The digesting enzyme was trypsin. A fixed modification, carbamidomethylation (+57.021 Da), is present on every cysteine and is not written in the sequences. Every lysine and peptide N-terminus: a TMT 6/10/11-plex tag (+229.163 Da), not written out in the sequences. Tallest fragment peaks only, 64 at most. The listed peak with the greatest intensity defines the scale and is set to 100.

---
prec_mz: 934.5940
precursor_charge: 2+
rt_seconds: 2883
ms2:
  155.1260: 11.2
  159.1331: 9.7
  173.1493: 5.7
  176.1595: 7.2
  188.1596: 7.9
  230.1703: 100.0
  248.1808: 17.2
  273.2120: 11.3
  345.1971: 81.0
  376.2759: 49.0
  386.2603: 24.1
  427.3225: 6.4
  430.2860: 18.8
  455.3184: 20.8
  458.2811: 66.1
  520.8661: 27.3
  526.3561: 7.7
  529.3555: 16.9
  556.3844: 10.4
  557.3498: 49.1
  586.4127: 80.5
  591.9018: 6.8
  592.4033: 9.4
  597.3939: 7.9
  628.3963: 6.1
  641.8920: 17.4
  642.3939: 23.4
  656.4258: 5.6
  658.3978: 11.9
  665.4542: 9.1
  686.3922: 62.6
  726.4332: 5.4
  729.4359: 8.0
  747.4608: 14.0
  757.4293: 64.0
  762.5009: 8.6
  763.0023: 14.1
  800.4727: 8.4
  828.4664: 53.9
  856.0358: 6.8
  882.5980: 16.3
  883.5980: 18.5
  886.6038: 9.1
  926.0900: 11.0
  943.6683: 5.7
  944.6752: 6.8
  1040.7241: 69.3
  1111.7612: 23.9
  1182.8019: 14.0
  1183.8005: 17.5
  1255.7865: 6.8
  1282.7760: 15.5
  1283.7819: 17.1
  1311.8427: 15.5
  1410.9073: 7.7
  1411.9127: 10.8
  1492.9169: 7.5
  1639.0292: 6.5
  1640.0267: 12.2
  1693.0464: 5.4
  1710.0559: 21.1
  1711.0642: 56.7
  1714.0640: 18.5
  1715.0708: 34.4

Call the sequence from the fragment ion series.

Neutral mass 1867.173 Da (precursor m/z 934.5940, 2+).

Here is the y series, read from the C-terminus and starting from water plus a proton (19.018):
y1 376.2759: +357.2581 = K(+229.16)
y3 586.4127: +210.1368 = a gap that may be L/I + P (this step gives no order)
y4 943.6683: +357.2556 = K(+229.16)
y5 1040.7241: +97.0558 = P
y6 1111.7612: +71.0371 = A
y7 1182.8019: +71.0407 = A
y8 1311.8427: +129.0408 = E
y9 1410.9073: +99.0646 = V
Whole peptide (MH+) minus the last y ion: 457.27 = a gap that may be D + L/I, or E + V, or M + P, after taking off the terminal +229.16 (this step gives no order)

b series from the N-terminal end, starting value H+ (1.007):
b1 345.1971: +344.1898 = D with the terminal +229.16
b2 458.2811: +113.0840 = L/I
b3 557.3498: +99.0687 = V
b4 686.3922: +129.0424 = E
b5 757.4293: +71.0371 = A
b6 828.4664: +71.0371 = A
b8 1282.7760: +454.3096 = a gap that may be K(+229.16) + P (this step gives no order)
b10 1492.9169: +210.1409 = a gap that may be L/I + P (this step gives no order)
From the last b ion to the whole peptide (MH+, less water): 357.25 = K(+229.16)

That gives DLVEAAPK(210.1409 Da)K; these steps do not settle the rest. Read L as L or I.

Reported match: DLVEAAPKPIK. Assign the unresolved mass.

Gap 210.1409 -> PI (210.137)
Whole peptide: calculated 1867.175 Da, measured 1867.173.

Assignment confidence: 0.99
Identified fragments:
230.1703: whole tag
345.1971: b1
376.2759: y1
427.3225: int. PK-CO
430.2860: a2
455.3184: int. PK
458.2811: b2
520.8661: y5 2+
526.3561: int. APK
529.3555: a3
556.3844: y6 2+
557.3498: b3
586.4127: y3
591.9018: y7 2+
592.4033: y7 2+ iso1
597.3939: int. AAPK
641.8920: b8 2+
642.3939: b8 2+ iso1
656.4258: y8 2+
658.3978: a4
665.4542: int. PKPI
686.3922: b4
729.4359: a5
757.4293: b5
762.5009: y10 2+
763.0023: y10 2+ iso1
800.4727: a6
828.4664: b6
926.0900: prec-NH3 2+
943.6683: y4
944.6752: y4 iso1
1040.7241: y5
1111.7612: y6
1182.8019: y7
1183.8005: y7 iso1
1282.7760: b8
1283.7819: b8 iso1
1311.8427: y8
1410.9073: y9
1411.9127: y9 iso1
1492.9169: b10